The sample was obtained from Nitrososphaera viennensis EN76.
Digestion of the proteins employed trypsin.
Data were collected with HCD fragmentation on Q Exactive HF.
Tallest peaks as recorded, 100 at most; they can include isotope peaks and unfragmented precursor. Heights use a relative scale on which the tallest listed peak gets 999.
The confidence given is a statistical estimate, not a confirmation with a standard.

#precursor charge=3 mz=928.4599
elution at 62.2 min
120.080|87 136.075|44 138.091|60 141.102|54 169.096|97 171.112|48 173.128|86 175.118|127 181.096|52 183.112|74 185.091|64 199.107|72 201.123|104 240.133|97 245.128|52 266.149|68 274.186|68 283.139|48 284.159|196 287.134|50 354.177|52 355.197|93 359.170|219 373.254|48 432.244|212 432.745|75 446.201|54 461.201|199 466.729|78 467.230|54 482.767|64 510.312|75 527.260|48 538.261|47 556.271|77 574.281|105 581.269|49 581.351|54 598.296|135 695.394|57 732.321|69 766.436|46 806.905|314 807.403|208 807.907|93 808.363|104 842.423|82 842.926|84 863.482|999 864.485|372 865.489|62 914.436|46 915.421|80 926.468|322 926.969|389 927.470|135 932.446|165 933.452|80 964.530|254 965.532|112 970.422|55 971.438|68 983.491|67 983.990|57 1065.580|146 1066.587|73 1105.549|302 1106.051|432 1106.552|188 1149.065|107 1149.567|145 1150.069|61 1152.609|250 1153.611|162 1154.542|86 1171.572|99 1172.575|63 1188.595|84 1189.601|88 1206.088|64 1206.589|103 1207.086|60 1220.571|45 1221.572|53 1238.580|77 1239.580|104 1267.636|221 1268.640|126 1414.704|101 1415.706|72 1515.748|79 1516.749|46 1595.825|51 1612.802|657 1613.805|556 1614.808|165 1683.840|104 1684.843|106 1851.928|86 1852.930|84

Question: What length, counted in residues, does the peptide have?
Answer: Residue count: 27.

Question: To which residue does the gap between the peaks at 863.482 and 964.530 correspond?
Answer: The gap amounts to 101.048; the matching residue is threonine (T) at residue mass 101.048.

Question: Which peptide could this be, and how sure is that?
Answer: VTTANSPFNPAAPTFDSTTPANAHVVR [0.99]

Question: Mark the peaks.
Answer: 175.118 [y1], 274.186 [y2], 373.254 [y3], 510.312 [y4], 581.351 [y5], 695.394 [y6], 766.436 [y7], 863.482 [y8], 432.244 [y8++], 964.530 [y9], 482.767 [y9++], 1065.580 [y10], 1152.609 [y11], 1267.636 [y12], 1414.704 [y13], 1515.748 [y14], 1612.802 [y15], 806.905 [y15++], 1683.840 [y16], 842.423 [y16++], 1851.928 [y18], 926.468 [y18++], 983.491 [y19++], 1105.549 [y21++], 1149.065 [y22++], 1206.088 [y23++], 201.123 [b2], 574.281 [b6], 932.446 [b9], 1171.572 [b12], 183.112 [b2-H2O], 284.159 [b3-H2O], 355.197 [b4-H2O], 556.271 [b6-H2O], 914.436 [b9-H2O], 915.421 [b9-NH3], 1154.542 [b12-NH3], 173.128 [a2], 141.102 [internal PA-CO], 169.096 [internal PA], 171.112 [internal PT-CO], 181.096 [internal PT-H2O], 185.091 [internal SP], 199.107 [internal PT], 240.133 [internal PAA], 245.128 [internal PF], 283.139 [internal NPA], 287.134 [internal TAN], 354.177 [internal NPAA], 359.170 [internal PFN], 446.201 [internal NSPF], 461.201 [internal PTFD], 527.260 [internal PFNPA], 598.296 [internal PFNPAA], 120.080 [immonium F], 432.745 [y8++ isotope], 807.403 [y15++ isotope], 807.907 [y15++ 2nd isotope], 842.926 [y16++ isotope], 864.485 [y8 isotope], 865.489 [y8 2nd isotope], 926.969 [y18++ isotope], 927.470 [y18++ 2nd isotope], 933.452 [b9 isotope], 965.532 [y9 isotope], 983.990 [y19++ isotope], 1066.587 [y10 isotope], 1106.051 [y21++ isotope], 1106.552 [y21++ 2nd isotope], 1149.567 [y22++ isotope], 1150.069 [y22++ 2nd isotope], 1153.611 [y11 isotope], 1172.575 [b12 isotope], 1206.589 [y23++ isotope], 1207.086 [y23++ 2nd isotope], 1268.640 [y12 isotope], 1415.706 [y13 isotope], 1516.749 [y14 isotope], 1613.805 [y15 isotope], 1614.808 [y15 2nd isotope], 1684.843 [y16 isotope], 1852.930 [y18 isotope]